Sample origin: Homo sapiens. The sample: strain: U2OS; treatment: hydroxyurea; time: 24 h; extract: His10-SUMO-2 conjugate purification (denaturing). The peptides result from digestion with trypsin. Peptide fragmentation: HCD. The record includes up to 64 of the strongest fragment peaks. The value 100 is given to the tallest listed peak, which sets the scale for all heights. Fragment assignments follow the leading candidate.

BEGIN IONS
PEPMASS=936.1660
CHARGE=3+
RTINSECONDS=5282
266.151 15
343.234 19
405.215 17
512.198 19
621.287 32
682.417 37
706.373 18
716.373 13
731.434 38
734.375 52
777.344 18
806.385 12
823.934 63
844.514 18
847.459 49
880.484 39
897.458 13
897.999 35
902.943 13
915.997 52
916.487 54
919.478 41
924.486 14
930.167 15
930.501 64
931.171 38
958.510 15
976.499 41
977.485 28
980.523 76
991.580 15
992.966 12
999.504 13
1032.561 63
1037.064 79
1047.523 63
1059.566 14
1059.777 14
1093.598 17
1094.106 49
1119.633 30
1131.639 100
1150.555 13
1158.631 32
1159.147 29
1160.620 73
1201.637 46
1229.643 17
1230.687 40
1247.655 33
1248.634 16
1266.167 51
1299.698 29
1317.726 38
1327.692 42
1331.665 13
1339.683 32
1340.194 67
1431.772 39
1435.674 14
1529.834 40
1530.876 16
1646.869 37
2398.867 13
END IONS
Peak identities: y8 (806.385); y9 (919.478); y10 (1032.561); y11 (1131.639); y12 (1230.687); y13 (1317.726); y14 (1431.772); y16 (1646.869); y16++ (823.934); y17++ (880.484); y18++ (915.997); y19++ (980.523); y20++ (1037.064); y21++ (1093.598); y23++ (1201.637); y24++ (1266.167); y25++ (1339.683); b3 (405.215); b5 (621.287); b6 (734.375); b7 (847.459); b8 (976.499); b9 (1047.523); b10 (1160.620); b11 (1247.655); y13-H2O (1299.698); b6-H2O (716.373); b11-H2O (1229.643); a6 (706.373); prec-H2O+++ (930.167); prec-NH3+++ (930.501); y25++ M+1 (1340.194)
Potential peptides:
  KFESEILEAISQNSVVIIRGATGC(cam)GK 99%
PTMs: carbamidomethylation on C24
Formula: C121H204N34O40S
Bond coverage: 17 of 25
Source protein: ATP-dependent RNA helicase A (DHX9, Q08211)
Residues: 392-417
Organism: Homo sapiens
Measured neutral mass: 2805.476 Da
Order taken from the database: S4-E5, R19-K26